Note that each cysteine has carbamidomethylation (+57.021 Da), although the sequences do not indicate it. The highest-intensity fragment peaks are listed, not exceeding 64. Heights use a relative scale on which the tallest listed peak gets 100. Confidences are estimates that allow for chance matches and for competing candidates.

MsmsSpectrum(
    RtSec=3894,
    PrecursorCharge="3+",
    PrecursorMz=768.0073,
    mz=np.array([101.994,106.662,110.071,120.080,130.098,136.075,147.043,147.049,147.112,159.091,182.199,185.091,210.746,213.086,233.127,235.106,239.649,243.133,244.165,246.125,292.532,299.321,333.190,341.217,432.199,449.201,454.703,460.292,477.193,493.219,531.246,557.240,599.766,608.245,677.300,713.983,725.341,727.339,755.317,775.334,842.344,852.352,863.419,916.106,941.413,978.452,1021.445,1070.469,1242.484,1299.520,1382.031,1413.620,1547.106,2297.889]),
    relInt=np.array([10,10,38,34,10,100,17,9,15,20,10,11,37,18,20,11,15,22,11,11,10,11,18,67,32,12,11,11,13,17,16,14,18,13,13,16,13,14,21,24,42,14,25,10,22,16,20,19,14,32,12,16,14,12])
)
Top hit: YPDTYLHLGGDEVSFDCWK (99%)
Modified residues: only the fixed ones
Formula: C105H144N24O33S
Cleavages seen: 11 of 18
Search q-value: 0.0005
Source protein: Beta-hexosaminidase (LOC116287940, A0A6P8HD84)
Residues whose order the peaks leave open: Y1-P2, D3-T4, Y5-L6, H7-L8, G9-E12
Interpreted peaks: immonium H at 110.071, immonium F at 120.080, immonium Y at 136.075, y1 at 147.112, immonium W at 159.091, internal-PD-CO at 185.091, internal-PD at 213.086, a2 at 233.127, internal-SF at 235.106, y2 at 333.190, a4 at 449.201, b4 at 477.193, y3 at 493.219, y4 at 608.245, internal-PDTYLH at 727.339, y5 at 755.317, y13++ at 775.334, y6 at 842.344, y7 at 941.413, y17++ at 1021.445, y11 at 1299.520

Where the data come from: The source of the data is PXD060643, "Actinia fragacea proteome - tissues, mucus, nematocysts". The sample was sourced from Actinia fragacea. Digestion enzyme: trypsin. Which instrument? Q Exactive HF.